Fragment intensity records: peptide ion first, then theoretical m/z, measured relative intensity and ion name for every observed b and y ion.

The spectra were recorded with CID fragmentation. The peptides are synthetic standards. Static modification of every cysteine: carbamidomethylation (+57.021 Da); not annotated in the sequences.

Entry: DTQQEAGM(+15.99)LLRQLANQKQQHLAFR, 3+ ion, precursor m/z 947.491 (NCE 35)
322.19 -> 127 = y(2)
345.14 -> 31 = b(3)
386.22 -> 26 = y(6)(2+)
393.22 -> 205 = y(3)
450.25 -> 27 = y(7)(2+)
473.20 -> 67 = b(4)
506.31 -> 191 = y(4)
514.29 -> 149 = y(8)(2+)
578.32 -> 144 = y(9)(2+)
602.24 -> 142 = b(5)
630.31 -> 54 = b(11)(2+)
635.34 -> 232 = y(10)(2+)
643.37 -> 477 = y(5)
670.86 -> 169 = y(11)(2+)
673.28 -> 74 = b(6)
694.34 -> 80 = b(12)(2+)
727.40 -> 142 = y(12)(2+)
730.30 -> 62 = b(7)
750.88 -> 142 = b(13)(2+)
771.43 -> 484 = y(6)
786.40 -> 145 = b(14)(2+)
791.43 -> 92 = y(13)(2+)
843.42 -> 168 = b(15)(2+)
869.48 -> 831 = y(14)(2+)
877.34 -> 172 = b(8)
899.48 -> 1000 = y(7)
907.45 -> 343 = b(16)(2+)
971.49 -> 65 = b(17)(2+)
982.57 -> 330 = y(16)(2+)
990.42 -> 76 = b(9)
1027.58 -> 486 = y(8)
1035.52 -> 274 = b(18)(2+)
1056.09 -> 134 = y(17)(2+)
1084.60 -> 620 = y(18)(2+)
1099.55 -> 223 = b(19)(2+)
1103.50 -> 119 = b(10)
1120.12 -> 913 = y(19)(2+)
1155.64 -> 196 = y(9)
1168.08 -> 203 = b(20)(2+)
1184.64 -> 687 = y(20)(2+)
1224.62 -> 364 = b(21)(2+)
1248.67 -> 490 = y(21)(2+)
1259.60 -> 238 = b(11)
1260.14 -> 238 = b(22)(2+)
1269.68 -> 363 = y(10)
1312.70 -> 60 = y(22)(2+)
1333.68 -> 286 = b(23)(2+)
1340.72 -> 297 = y(11)
1387.66 -> 59 = b(12)
1453.80 -> 40 = y(12)
1500.75 -> 134 = b(13)
1571.78 -> 142 = b(14)
1581.86 -> 35 = y(13)
1685.83 -> 69 = b(15)
1737.96 -> 9 = y(14)
1813.89 -> 42 = b(16)
1941.98 -> 26 = b(17)
1964.13 -> 2 = y(16)

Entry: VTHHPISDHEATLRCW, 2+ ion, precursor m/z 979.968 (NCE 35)
338.18 -> 39 = b(3)
365.13 -> 5 = y(2)
444.22 -> 1 = b(8)(2+)
475.24 -> 187 = b(4)
512.75 -> 2 = b(9)(2+)
521.23 -> 38 = y(3)
572.29 -> 7 = b(5)
577.27 -> 1 = b(10)(2+)
594.27 -> 1 = y(9)(2+)
634.31 -> 29 = y(4)
637.78 -> 2 = y(10)(2+)
663.32 -> 1 = b(12)(2+)
685.38 -> 40 = b(6)
694.32 -> 8 = y(11)(2+)
719.86 -> 2 = b(13)(2+)
735.36 -> 51 = y(5)
742.85 -> 85 = y(12)(2+)
772.41 -> 18 = b(7)
797.91 -> 48 = b(14)(2+)
806.40 -> 127 = y(6)
811.38 -> 276 = y(13)(2+)
877.92 -> 57 = b(15)(2+)
879.91 -> 244 = y(14)(2+)
887.44 -> 386 = b(8)
930.43 -> 62 = y(15)(2+)
935.44 -> 75 = y(7)
1024.50 -> 27 = b(9)
1072.50 -> 587 = y(8)
1153.54 -> 70 = b(10)
1187.53 -> 44 = y(9)
1224.58 -> 35 = b(11)
1274.56 -> 121 = y(10)
1325.62 -> 7 = b(12)
1387.64 -> 44 = y(11)
1438.71 -> 21 = b(13)
1484.70 -> 1000 = y(12)
1594.81 -> 3 = b(14)
1621.75 -> 96 = y(13)
1754.84 -> 1 = b(15)
1758.81 -> 1 = y(14)
1859.86 -> 1 = y(15)

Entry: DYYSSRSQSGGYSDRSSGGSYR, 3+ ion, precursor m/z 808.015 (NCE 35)
270.13 -> 3 = y(5)(2+)
279.10 -> 62 = b(2)
338.18 -> 40 = y(2)
357.16 -> 8 = y(7)(2+)
386.67 -> 4 = b(6)(2+)
425.21 -> 21 = y(3)
430.18 -> 7 = b(7)(2+)
435.21 -> 1000 = y(8)(2+)
442.16 -> 32 = b(3)
482.24 -> 36 = y(4)
492.73 -> 41 = y(9)(2+)
494.21 -> 18 = b(8)(2+)
529.19 -> 21 = b(4)
536.24 -> 26 = y(10)(2+)
539.26 -> 85 = y(5)
566.24 -> 8 = b(10)(2+)
594.75 -> 15 = b(11)(2+)
616.22 -> 20 = b(5)
617.78 -> 31 = y(11)(2+)
626.29 -> 224 = y(6)
646.29 -> 85 = y(12)(2+)
674.80 -> 179 = y(13)(2+)
676.28 -> 34 = b(12)(2+)
713.32 -> 404 = y(7)
718.31 -> 153 = y(14)(2+)
772.33 -> 179 = b(6)
782.34 -> 209 = y(15)(2+)
825.86 -> 511 = y(16)(2+)
855.36 -> 164 = b(15)(2+)
859.36 -> 30 = b(7)
869.42 -> 70 = y(8)
898.88 -> 50 = b(16)(2+)
903.91 -> 30 = y(17)(2+)
942.39 -> 74 = b(17)(2+)
947.43 -> 23 = y(18)(2+)
970.90 -> 67 = b(18)(2+)
984.45 -> 28 = y(9)
987.42 -> 95 = b(8)
999.41 -> 89 = b(19)(2+)
1042.93 -> 331 = b(20)(2+)
1071.48 -> 8 = y(10)
1072.47 -> 10 = y(20)(2+)
1074.45 -> 49 = b(9)
1124.46 -> 444 = b(21)(2+)
1131.47 -> 47 = b(10)
1154.00 -> 4 = y(21)(2+)
1188.49 -> 91 = b(11)
1234.54 -> 7 = y(11)
1291.57 -> 3 = y(12)
1351.55 -> 35 = b(12)
1435.62 -> 3 = y(14)
1438.59 -> 101 = b(13)
1553.61 -> 306 = b(14)
1650.71 -> 1 = y(16)

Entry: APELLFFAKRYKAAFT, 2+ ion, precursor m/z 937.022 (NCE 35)
267.13 -> 1 = y(2)
298.14 -> 13 = b(3)
338.17 -> 5 = y(3)
409.21 -> 3 = y(4)
411.22 -> 27 = b(4)
509.29 -> 1 = b(9)(2+)
524.31 -> 43 = b(5)
528.30 -> 1 = y(9)(2+)
537.30 -> 17 = y(5)
587.34 -> 5 = b(10)(2+)
601.84 -> 9 = y(10)(2+)
668.87 -> 19 = b(11)(2+)
671.38 -> 47 = b(6)
675.37 -> 12 = y(11)(2+)
700.37 -> 35 = y(6)
731.91 -> 24 = y(12)(2+)
732.92 -> 357 = b(12)(2+)
768.44 -> 156 = b(13)(2+)
788.46 -> 86 = y(13)(2+)
803.96 -> 360 = b(14)(2+)
818.44 -> 57 = b(7)
852.98 -> 42 = y(14)(2+)
856.47 -> 111 = y(7)
877.49 -> 1000 = b(15)(2+)
889.48 -> 49 = b(8)
901.50 -> 46 = y(15)(2+)
984.56 -> 88 = y(8)
1017.58 -> 16 = b(9)
1055.60 -> 109 = y(9)
1173.68 -> 71 = b(10)
1202.67 -> 141 = y(10)
1336.74 -> 36 = b(11)
1349.74 -> 141 = y(11)
1462.82 -> 40 = y(12)
1464.84 -> 35 = b(12)
1535.87 -> 5 = b(13)
1575.90 -> 6 = y(13)
1606.91 -> 3 = b(14)
1704.95 -> 3 = y(14)

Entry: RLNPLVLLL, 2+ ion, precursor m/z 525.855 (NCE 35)
241.15 -> 1 = b(4)(2+)
245.19 -> 58 = y(2)
270.19 -> 2 = b(2)
347.22 -> 7 = b(6)(2+)
358.27 -> 51 = y(3)
384.24 -> 14 = b(3)
403.77 -> 292 = b(7)(2+)
457.34 -> 7 = y(4)
460.31 -> 1000 = b(8)(2+)
481.29 -> 14 = b(4)
570.42 -> 2 = y(5)
594.37 -> 10 = b(5)
667.48 -> 7 = y(6)
693.44 -> 110 = b(6)
806.52 -> 176 = b(7)
894.60 -> 1 = y(8)
919.61 -> 48 = b(8)

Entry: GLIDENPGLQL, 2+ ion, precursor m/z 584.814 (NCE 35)
171.11 -> 6 = b(2)
260.16 -> 53 = y(2)
284.20 -> 64 = b(3)
373.24 -> 64 = y(3)
399.22 -> 67 = b(4)
430.27 -> 12 = y(4)
527.32 -> 459 = y(5)
528.27 -> 1000 = b(5)
641.36 -> 961 = y(6)
642.31 -> 510 = b(6)
770.40 -> 36 = y(7)
796.38 -> 39 = b(8)
885.43 -> 124 = y(8)
909.47 -> 101 = b(9)
998.52 -> 7 = y(9)
1037.53 -> 146 = b(10)

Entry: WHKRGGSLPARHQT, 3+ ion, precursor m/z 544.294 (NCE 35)
248.12 -> 28 = y(2)
304.67 -> 63 = b(4)(2+)
324.15 -> 283 = b(2)
333.19 -> 21 = b(5)(2+)
355.19 -> 468 = y(6)(2+)
385.18 -> 44 = y(3)
405.21 -> 31 = b(7)(2+)
411.73 -> 37 = y(7)(2+)
452.24 -> 91 = b(3)
455.25 -> 18 = y(8)(2+)
461.75 -> 801 = b(8)(2+)
608.34 -> 13 = b(4)
612.32 -> 42 = y(5)
623.85 -> 55 = b(11)(2+)
654.37 -> 725 = y(12)(2+)
665.36 -> 13 = b(5)
692.38 -> 448 = b(12)(2+)
709.37 -> 1000 = y(6)
722.90 -> 257 = y(13)(2+)
809.42 -> 5 = b(7)
822.46 -> 10 = y(7)
909.49 -> 10 = y(8)
922.50 -> 178 = b(8)
1023.53 -> 7 = y(10)
1090.59 -> 7 = b(10)

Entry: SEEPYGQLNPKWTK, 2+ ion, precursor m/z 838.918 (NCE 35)
248.16 -> 11 = y(2)
346.12 -> 14 = b(3)
434.24 -> 84 = y(3)
443.18 -> 5 = b(4)
536.30 -> 23 = y(9)(2+)
562.33 -> 20 = y(4)
606.24 -> 15 = b(5)
617.83 -> 36 = y(10)(2+)
659.39 -> 301 = y(5)
663.26 -> 17 = b(6)
666.36 -> 1000 = y(11)(2+)
715.34 -> 4 = b(12)(2+)
730.88 -> 172 = y(12)(2+)
765.86 -> 17 = b(13)(2+)
773.43 -> 177 = y(6)
791.32 -> 43 = b(7)
795.40 -> 10 = y(13)(2+)
886.51 -> 163 = y(7)
904.40 -> 59 = b(8)
1014.57 -> 49 = y(8)
1018.45 -> 97 = b(9)
1071.59 -> 185 = y(9)
1115.50 -> 6 = b(10)
1234.66 -> 43 = y(10)
1243.60 -> 28 = b(11)
1331.71 -> 155 = y(11)
1429.67 -> 57 = b(12)
1460.75 -> 11 = y(12)
1530.72 -> 34 = b(13)

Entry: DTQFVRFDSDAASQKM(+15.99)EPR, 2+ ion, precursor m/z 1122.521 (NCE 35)
345.14 -> 4 = b(3)
492.21 -> 11 = b(4)
548.25 -> 12 = y(4)
676.34 -> 13 = y(5)
677.31 -> 2 = b(12)(2+)
747.38 -> 41 = b(6)
749.34 -> 6 = y(13)(2+)
804.40 -> 7 = y(6)
827.39 -> 16 = y(14)(2+)
876.92 -> 17 = y(15)(2+)
891.44 -> 16 = y(7)
894.45 -> 81 = b(7)
922.42 -> 4 = b(16)(2+)
950.45 -> 17 = y(16)(2+)
962.47 -> 14 = y(8)
986.94 -> 22 = b(17)(2+)
1009.47 -> 575 = b(8)
1014.48 -> 17 = y(17)(2+)
1033.51 -> 1000 = y(9)
1035.47 -> 75 = b(18)(2+)
1065.01 -> 887 = y(18)(2+)
1096.51 -> 120 = b(9)
1148.54 -> 5 = y(10)
1211.53 -> 611 = b(10)
1235.57 -> 292 = y(11)
1282.57 -> 21 = b(11)
1350.60 -> 18 = y(12)
1353.61 -> 28 = b(12)
1440.64 -> 21 = b(13)
1497.66 -> 17 = y(13)
1568.70 -> 13 = b(14)
1696.79 -> 15 = b(15)
1899.90 -> 3 = y(16)
1972.87 -> 88 = b(17)

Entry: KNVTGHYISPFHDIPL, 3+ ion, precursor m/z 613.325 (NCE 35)
222.13 -> 1 = b(4)(2+)
229.15 -> 179 = y(2)
243.15 -> 5 = b(2)
319.17 -> 9 = b(6)(2+)
342.21 -> 9 = b(3)
342.24 -> 9 = y(3)
371.20 -> 7 = y(6)(2+)
400.71 -> 27 = b(7)(2+)
443.26 -> 18 = b(4)
457.25 -> 77 = b(8)(2+)
457.27 -> 77 = y(4)
463.24 -> 4 = y(8)(2+)
500.76 -> 38 = b(9)(2+)
519.78 -> 6 = y(9)(2+)
549.29 -> 33 = b(10)(2+)
594.32 -> 20 = y(5)
601.32 -> 25 = y(10)(2+)
622.82 -> 1 = b(11)(2+)
637.34 -> 14 = b(6)
691.35 -> 20 = b(12)(2+)
698.36 -> 5 = y(12)(2+)
741.39 -> 26 = y(6)
748.87 -> 106 = b(13)(2+)
748.88 -> 106 = y(13)(2+)
798.41 -> 14 = y(14)(2+)
800.40 -> 8 = b(7)
805.41 -> 1000 = b(14)(2+)
838.45 -> 17 = y(7)
853.94 -> 19 = b(15)(2+)
855.44 -> 80 = y(15)(2+)
913.49 -> 6 = b(8)
925.48 -> 30 = y(8)
1000.52 -> 3 = b(9)
1038.56 -> 10 = y(9)
1097.57 -> 26 = b(10)
1201.63 -> 2 = y(10)
1244.64 -> 2 = b(11)